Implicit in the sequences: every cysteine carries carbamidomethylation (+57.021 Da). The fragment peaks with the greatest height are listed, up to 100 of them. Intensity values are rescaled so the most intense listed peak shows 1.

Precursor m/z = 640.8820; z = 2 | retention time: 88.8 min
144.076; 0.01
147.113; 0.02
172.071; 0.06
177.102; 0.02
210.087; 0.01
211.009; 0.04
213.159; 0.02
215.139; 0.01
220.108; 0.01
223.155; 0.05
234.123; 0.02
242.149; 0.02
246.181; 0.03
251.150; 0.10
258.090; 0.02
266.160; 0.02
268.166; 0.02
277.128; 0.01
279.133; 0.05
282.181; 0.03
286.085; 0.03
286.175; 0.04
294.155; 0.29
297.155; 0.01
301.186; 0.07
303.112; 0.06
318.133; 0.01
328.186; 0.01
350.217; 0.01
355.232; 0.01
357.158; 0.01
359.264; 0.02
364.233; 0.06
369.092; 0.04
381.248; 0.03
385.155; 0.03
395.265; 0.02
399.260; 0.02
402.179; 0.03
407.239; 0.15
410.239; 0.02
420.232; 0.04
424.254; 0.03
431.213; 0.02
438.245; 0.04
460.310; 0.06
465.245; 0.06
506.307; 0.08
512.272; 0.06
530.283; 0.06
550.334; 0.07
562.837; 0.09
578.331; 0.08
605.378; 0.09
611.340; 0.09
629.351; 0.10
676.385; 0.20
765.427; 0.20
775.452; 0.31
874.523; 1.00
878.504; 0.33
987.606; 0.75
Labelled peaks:
y8	874.523
y9	987.606
y7	775.452
b2	294.155
y6	676.385
b3	407.239
HI internal	251.150
y10 2+	562.837
b5	605.378
b4	506.307
y4	460.310
HI-CO internal	223.155
y5-H2O 2+	286.175
y2	246.181
y1	147.113
a2	266.160
SETL internal	431.213
IV internal	213.159
y3	359.264
IVVS internal	399.260
TL internal	215.139
HIV internal	350.217
Possible peptides:
1. [+43.0058]-LHIVVSETLVK 90%
PTMs: carbamylation on the N-terminus; Calculated monoisotopic mass: 1279.7500 Da; Matched intensity: 64%; Cleavages seen: 9 of 10; Protein's organism: Homo sapiens; Precursor neutral mass: 1279.749 Da; Order not shown by the fragments: S6-E7

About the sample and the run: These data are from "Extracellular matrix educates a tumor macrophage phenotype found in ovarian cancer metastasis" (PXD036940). The material is from Homo sapiens. Recorded for this sample: clinical group: ovarian cancer metastasis; extract: ECM enrichment, urea solubilization, trypsin digest. The sample was digested using trypsin. The mass spectrometer was Q Exactive.